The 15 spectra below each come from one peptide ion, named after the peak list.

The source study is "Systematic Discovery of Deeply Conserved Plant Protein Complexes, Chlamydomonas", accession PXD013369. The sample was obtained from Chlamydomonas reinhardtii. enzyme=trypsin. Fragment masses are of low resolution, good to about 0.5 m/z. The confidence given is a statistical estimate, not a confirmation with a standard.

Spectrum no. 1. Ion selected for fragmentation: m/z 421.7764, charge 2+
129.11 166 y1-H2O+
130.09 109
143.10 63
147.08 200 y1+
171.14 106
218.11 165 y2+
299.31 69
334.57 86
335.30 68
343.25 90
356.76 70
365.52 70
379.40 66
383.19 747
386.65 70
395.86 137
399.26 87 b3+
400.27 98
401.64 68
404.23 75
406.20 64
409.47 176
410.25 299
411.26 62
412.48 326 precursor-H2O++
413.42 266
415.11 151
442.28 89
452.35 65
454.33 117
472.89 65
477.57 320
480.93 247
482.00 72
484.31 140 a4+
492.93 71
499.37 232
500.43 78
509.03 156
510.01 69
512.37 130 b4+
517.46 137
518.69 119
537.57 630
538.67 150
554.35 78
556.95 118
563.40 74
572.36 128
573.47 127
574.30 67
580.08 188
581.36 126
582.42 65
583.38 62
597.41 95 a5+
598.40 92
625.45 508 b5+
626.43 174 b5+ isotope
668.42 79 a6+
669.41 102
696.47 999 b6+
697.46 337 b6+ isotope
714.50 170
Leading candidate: LRELLAK (very high)
Matched intensity: 33% | Residues whose order the peaks leave open: L1-E3

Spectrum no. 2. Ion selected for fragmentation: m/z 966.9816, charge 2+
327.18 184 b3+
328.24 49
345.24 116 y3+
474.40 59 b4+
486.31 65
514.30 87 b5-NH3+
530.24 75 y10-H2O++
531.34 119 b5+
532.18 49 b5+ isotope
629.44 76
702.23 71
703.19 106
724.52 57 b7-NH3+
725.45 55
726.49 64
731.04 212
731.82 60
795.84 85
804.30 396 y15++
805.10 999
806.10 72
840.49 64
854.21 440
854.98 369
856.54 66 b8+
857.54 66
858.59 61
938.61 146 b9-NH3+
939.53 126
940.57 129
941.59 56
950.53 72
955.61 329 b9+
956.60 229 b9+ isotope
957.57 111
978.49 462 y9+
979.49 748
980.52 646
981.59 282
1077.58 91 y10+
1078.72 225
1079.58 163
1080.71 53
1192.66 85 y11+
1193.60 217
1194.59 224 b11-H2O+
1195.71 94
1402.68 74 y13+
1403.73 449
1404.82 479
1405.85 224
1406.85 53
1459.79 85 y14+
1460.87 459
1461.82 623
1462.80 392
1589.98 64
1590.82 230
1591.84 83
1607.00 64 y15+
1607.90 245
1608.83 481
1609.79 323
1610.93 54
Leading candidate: NLVFGPIDVPC(+57.02)TGSMPTK (high)
Matched intensity: 23% | Residues whose order the peaks leave open: N1-V3, P6-I7, P10-M15, P16-K18

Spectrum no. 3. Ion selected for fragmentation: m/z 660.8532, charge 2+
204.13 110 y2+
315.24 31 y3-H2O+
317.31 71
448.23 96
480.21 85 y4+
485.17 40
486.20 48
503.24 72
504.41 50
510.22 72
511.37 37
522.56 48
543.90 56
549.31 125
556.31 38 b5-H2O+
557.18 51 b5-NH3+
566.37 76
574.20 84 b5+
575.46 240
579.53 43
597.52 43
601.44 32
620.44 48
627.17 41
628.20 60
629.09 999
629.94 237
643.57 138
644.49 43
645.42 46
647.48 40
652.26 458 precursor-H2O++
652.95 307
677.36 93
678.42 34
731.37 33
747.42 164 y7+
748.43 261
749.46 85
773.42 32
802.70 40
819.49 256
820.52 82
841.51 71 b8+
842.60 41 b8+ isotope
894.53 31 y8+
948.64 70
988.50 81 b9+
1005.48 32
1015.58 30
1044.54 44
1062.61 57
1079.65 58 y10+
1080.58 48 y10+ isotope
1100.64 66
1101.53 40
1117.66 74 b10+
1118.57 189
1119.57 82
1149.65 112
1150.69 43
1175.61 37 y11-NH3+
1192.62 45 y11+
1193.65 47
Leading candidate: KLNAM(+15.99)PAVFEGK (very high)
Matched intensity: 24% | Residues whose order the peaks leave open: N3-A4, P6-V8, G11-K12

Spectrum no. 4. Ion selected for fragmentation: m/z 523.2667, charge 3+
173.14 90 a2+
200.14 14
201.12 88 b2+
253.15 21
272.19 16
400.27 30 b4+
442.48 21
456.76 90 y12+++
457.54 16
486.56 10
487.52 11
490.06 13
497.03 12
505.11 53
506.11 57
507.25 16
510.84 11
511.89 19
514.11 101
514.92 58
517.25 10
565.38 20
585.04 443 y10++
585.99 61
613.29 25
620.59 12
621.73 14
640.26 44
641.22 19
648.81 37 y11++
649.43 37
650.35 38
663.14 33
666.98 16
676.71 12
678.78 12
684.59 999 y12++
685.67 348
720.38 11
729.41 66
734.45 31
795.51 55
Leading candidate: TVAQPPAFESVEHR (high)
Matched intensity: 57% | Residues whose order the peaks leave open: T1-V2, P5-R14

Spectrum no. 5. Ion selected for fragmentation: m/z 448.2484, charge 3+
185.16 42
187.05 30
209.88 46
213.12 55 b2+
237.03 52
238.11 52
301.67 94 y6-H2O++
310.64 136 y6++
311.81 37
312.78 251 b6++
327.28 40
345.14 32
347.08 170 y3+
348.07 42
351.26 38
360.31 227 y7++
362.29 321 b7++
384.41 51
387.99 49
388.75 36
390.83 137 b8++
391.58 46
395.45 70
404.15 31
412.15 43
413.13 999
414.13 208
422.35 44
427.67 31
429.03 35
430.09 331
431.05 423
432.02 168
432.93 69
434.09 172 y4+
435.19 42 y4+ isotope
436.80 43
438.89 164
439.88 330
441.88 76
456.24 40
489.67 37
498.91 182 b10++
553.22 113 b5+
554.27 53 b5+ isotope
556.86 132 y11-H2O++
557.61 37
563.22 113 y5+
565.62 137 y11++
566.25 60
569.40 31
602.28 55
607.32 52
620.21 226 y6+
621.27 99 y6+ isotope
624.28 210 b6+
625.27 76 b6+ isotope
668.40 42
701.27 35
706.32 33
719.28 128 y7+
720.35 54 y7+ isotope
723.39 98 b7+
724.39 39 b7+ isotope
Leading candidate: LVLNIAVGESGDR (very high)
Matched intensity: 44% | Residues whose order the peaks leave open: L1-V2, L3-I5, G11-R13

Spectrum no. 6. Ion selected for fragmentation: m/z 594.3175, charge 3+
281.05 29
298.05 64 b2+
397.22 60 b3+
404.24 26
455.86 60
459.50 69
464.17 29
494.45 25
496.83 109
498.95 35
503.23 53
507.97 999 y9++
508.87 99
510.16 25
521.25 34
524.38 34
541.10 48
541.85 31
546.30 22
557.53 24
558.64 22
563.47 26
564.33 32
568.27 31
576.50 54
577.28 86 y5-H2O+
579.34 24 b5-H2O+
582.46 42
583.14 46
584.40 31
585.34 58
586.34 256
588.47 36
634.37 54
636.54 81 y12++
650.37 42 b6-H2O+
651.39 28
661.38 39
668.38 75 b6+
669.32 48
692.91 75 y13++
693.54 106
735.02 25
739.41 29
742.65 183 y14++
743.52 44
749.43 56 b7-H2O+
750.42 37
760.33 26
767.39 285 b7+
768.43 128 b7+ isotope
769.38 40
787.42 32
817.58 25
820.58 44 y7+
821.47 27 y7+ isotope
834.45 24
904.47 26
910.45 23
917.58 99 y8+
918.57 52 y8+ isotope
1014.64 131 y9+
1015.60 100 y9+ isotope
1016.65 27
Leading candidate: C(+57.02)HVISAVPPPKEVYGK (very high)
Matched intensity: 56% | Residues whose order the peaks leave open: C1-H2, S5-A6, P10-K16

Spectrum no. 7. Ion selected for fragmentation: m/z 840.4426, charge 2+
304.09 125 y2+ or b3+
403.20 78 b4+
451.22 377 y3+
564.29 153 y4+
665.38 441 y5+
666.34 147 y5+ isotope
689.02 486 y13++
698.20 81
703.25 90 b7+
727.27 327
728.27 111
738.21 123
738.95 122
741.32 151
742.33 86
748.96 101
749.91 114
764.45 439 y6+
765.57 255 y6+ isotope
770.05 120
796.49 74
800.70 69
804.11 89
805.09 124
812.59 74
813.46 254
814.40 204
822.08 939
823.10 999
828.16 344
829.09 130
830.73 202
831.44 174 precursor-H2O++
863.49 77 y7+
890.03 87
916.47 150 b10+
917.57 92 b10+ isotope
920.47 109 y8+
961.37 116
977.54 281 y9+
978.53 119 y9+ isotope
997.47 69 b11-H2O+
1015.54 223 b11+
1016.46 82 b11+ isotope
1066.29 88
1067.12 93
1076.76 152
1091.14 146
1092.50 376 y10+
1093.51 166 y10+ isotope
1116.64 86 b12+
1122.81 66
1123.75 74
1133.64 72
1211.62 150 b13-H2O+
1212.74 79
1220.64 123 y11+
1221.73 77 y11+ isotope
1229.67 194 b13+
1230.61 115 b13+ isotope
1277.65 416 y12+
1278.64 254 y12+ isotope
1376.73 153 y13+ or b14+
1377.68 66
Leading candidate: GFVVGQDGGVVTIFER (very high)
Matched intensity: 51% | Residues whose order the peaks leave open: G1-V3, F14-R16

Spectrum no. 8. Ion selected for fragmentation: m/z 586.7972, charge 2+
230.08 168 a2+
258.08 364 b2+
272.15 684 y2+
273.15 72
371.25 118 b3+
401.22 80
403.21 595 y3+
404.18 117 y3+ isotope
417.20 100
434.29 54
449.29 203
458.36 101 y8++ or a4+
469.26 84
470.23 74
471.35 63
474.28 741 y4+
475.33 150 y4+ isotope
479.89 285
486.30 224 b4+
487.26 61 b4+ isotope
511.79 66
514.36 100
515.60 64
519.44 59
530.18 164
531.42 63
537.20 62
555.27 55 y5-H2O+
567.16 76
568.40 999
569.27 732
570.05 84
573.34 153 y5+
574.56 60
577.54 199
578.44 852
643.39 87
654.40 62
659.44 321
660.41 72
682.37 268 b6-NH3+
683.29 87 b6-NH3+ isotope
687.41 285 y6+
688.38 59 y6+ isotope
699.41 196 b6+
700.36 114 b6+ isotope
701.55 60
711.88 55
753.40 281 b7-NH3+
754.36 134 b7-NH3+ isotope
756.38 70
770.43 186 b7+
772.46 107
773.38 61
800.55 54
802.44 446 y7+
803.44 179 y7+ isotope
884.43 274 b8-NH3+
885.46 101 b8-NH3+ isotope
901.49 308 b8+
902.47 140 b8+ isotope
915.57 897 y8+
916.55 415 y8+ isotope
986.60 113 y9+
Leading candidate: WALDNVAMPR (very high)
Matched intensity: 59% | Residues whose order the peaks leave open: P9-R10

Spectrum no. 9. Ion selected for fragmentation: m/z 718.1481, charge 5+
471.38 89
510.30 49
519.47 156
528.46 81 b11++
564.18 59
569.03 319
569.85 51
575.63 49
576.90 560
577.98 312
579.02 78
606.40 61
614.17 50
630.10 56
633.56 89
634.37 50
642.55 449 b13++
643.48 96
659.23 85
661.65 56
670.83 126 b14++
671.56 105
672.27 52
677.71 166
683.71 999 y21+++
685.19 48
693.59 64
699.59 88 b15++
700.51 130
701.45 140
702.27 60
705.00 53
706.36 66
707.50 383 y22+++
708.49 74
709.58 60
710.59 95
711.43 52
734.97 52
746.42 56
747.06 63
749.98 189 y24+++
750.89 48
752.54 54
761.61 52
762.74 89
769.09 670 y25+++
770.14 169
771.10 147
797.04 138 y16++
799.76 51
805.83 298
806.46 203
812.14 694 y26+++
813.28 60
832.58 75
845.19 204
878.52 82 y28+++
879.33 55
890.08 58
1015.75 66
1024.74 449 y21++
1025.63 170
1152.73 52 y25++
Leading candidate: VRPGSAGDLTTVEGGAAPATDATAAQQHPGGSHDTASK (high)
Matched intensity: 45% | Residues whose order the peaks leave open: V1-T10, P18-A22, T23-K38

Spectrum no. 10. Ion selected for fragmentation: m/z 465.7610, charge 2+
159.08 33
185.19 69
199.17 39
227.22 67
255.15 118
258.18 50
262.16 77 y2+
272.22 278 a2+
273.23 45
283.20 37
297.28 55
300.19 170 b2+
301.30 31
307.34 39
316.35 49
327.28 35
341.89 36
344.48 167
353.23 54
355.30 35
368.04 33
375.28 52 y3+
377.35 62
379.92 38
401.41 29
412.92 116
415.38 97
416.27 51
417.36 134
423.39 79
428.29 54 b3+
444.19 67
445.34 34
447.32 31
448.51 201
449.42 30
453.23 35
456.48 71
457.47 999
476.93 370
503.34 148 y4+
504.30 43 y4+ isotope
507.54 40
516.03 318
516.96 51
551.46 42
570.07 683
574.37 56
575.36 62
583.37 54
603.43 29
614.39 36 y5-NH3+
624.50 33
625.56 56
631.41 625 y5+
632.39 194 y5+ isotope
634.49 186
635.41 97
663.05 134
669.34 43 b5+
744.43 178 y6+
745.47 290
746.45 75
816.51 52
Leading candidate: WLQQLSR (very high)
Matched intensity: 25% | Residues whose order the peaks leave open: S6-R7

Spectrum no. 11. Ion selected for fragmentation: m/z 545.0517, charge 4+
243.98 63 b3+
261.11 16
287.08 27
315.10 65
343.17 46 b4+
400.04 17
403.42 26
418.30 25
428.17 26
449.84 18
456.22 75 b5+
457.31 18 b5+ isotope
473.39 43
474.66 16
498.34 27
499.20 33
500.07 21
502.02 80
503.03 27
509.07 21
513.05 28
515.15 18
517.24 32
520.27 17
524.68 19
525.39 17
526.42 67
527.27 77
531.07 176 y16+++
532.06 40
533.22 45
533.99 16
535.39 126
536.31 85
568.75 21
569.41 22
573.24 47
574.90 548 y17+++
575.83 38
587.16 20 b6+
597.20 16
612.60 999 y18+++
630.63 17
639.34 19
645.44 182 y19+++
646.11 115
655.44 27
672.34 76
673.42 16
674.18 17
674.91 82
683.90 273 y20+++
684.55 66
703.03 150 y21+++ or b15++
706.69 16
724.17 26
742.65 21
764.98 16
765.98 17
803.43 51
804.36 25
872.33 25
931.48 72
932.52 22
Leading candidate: AGDVLMSGHGAAIKPGNVLTLR (very high)
Matched intensity: 57% | Residues whose order the peaks leave open: A1-G2, S7-R22

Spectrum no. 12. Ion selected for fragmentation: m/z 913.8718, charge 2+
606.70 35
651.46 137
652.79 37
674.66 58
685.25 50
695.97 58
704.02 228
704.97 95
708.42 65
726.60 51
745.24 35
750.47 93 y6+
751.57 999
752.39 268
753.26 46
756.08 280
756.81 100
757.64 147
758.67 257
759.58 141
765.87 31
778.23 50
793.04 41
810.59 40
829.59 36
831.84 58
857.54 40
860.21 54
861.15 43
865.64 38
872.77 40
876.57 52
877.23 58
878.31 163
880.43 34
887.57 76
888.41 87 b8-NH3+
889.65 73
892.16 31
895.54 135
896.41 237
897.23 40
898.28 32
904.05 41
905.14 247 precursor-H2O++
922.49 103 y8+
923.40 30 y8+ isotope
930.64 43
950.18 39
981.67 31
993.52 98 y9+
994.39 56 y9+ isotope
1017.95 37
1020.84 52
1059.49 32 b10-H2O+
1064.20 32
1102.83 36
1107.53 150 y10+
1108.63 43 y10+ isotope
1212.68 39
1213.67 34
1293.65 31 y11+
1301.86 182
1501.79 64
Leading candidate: QC(+57.02)GSTWNAGDNC(+57.02)MLGR (high)
Matched intensity: 16% | Residues whose order the peaks leave open: Q1-T5, G9-D10, N11-R16

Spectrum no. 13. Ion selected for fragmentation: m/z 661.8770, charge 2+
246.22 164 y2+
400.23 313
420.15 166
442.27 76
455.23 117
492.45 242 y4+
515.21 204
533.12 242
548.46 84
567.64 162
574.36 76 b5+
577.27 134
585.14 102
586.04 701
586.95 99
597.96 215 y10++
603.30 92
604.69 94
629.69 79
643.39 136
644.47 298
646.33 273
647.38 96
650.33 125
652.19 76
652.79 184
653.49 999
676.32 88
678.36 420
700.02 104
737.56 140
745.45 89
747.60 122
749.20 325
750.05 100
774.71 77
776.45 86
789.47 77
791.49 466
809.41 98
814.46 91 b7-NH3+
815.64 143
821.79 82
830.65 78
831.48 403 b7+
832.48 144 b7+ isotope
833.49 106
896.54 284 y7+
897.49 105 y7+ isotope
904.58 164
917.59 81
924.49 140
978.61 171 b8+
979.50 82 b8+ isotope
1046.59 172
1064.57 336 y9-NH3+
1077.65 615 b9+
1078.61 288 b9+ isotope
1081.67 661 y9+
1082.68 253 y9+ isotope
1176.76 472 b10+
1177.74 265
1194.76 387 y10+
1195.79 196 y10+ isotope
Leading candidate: KLGQFQEFVVK (very high)
Matched intensity: 39% | Residues whose order the peaks leave open: G3-Q4, Q6-E7

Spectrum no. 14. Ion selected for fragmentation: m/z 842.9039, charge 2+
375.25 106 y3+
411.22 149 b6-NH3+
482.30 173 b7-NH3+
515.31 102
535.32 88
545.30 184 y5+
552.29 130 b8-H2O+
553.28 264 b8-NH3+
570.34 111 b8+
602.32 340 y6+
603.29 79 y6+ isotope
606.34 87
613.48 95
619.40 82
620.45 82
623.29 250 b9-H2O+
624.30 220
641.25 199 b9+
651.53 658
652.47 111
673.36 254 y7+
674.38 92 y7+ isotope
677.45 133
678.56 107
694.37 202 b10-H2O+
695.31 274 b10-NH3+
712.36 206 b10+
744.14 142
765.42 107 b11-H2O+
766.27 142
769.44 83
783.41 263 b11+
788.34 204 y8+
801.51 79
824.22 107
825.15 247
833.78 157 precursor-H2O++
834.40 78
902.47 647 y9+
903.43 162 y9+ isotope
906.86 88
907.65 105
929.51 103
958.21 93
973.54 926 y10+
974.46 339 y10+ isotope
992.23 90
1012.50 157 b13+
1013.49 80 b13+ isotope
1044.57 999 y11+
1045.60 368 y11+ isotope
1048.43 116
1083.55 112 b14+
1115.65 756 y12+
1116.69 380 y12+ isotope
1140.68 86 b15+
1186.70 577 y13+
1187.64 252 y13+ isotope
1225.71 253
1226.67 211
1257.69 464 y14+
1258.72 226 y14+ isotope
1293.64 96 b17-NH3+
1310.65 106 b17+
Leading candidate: GGANGAAAAAANDAGGLEAR (very high)
Matched intensity: 74% | Residues whose order the peaks leave open: G1-A6, G16-L17, E18-R20

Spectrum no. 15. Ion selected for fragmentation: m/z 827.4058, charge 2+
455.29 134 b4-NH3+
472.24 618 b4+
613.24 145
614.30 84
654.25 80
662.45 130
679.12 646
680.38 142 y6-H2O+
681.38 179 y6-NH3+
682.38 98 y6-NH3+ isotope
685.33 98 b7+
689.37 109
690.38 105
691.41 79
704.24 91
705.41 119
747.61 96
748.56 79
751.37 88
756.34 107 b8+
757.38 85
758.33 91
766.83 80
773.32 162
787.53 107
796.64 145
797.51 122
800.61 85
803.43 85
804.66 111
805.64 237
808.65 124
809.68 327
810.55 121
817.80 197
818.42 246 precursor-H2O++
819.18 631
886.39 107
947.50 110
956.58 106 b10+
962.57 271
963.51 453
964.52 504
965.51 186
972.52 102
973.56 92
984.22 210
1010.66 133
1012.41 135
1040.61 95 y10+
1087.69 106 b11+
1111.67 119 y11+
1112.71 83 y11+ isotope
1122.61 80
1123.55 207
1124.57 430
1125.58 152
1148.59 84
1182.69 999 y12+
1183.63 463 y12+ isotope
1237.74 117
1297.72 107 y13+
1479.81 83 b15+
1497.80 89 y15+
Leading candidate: RAEDAAAATVMGTFSR (very high)
Matched intensity: 33% | Residues whose order the peaks leave open: A2-E3, T9-V10, G12-S15